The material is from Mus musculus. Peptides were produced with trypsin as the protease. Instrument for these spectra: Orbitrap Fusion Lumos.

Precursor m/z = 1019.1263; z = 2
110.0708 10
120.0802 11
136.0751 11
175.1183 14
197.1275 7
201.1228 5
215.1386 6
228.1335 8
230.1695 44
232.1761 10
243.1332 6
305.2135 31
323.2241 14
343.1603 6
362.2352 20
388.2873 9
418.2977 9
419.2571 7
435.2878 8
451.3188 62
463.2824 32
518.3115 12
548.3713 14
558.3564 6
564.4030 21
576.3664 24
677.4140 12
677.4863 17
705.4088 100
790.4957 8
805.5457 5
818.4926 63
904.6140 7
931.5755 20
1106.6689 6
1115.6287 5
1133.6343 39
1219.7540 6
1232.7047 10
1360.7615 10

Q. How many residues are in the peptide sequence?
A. Peptide length = 13 residues.

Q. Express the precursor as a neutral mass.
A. From (m/z − 1.00728) × 2 we get 2036.238 Da.

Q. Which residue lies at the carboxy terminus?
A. Lysine, written K.

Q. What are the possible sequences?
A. [TMTpro]-GTIEILSDVQLIK[TMTpro]
P(correct): 0.99
Alternatives: -

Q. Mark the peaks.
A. 451.3188 (y(1)), 564.4030 (y(2)), 677.4863 (y(3)), 805.5457 (y(4)), 904.6140 (y(5)), 1106.6689 (y(7)), 1219.7540 (y(8)), 362.2352 (b(1)), 463.2824 (b(2)), 576.3664 (b(3)), 705.4088 (b(4)), 818.4926 (b(5)), 931.5755 (b(6)), 1133.6343 (b(8)), 1232.7047 (b(9)), 1360.7615 (b(10)), 558.3564 (b(3)-H2O), 1115.6287 (b(8)-H2O), 435.2878 (a(2)), 548.3713 (a(3)), 677.4140 (a(4)), 790.4957 (a(5)), 197.1275 (TI-H2O internal), 201.1228 (LS internal), 215.1386 (TI internal), 228.1335 (VQ internal), 243.1332 (IE internal), 343.1603 (DVQ internal), 305.2135 (intact tag)

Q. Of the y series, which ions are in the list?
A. y1, y2, y3, y4, y5, y7 and y8.

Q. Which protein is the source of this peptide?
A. Large ribosomal subunit protein uL10 (Rplp0, P14869), residues 150 to 162.

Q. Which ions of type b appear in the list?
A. b1, b2, b3, b4, b5, b6, b8, b9 and b10.

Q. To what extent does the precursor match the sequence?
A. Against the calculated m/z of 1019.1262, the error is +0.1 ppm.